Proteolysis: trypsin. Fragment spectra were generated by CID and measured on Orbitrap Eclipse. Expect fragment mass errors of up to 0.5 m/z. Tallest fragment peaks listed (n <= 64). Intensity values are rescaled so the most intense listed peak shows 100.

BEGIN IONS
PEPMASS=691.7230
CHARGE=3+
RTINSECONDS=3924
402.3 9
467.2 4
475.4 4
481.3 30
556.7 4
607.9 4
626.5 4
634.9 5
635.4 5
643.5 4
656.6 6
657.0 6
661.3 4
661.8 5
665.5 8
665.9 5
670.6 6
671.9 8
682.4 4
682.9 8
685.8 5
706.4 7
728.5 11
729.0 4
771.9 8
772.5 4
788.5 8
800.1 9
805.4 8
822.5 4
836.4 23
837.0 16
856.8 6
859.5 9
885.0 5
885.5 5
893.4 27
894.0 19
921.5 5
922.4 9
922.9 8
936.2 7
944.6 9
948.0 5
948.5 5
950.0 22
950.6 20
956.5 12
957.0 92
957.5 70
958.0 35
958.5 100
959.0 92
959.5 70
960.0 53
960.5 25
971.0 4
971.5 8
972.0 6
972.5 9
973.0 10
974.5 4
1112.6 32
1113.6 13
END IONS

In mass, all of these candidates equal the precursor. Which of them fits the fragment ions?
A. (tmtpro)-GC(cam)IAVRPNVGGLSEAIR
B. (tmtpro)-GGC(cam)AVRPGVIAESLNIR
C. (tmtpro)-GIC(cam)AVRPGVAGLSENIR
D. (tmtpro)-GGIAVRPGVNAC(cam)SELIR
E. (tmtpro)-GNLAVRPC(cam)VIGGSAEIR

C, peptide (tmtpro)-GIC(cam)AVRPGVAGLSENIR.

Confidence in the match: 99%
Explained peaks:
ion	m/z
y3	402.3
b2	475.4
b6²⁺	481.3
b9²⁺	607.9
b3	635.4
b10²⁺	643.5
b11²⁺	671.9
b4	706.4
b12²⁺	728.5
b13²⁺	771.9
y7	788.5
y15²⁺	800.1
b5	805.4
b14²⁺	836.4
y16²⁺	856.8
y8	859.5
b15²⁺	893.4
b6-NH3	944.6
b16²⁺	950.0
y9	958.5
y11	1112.6
y11 iso1	1113.6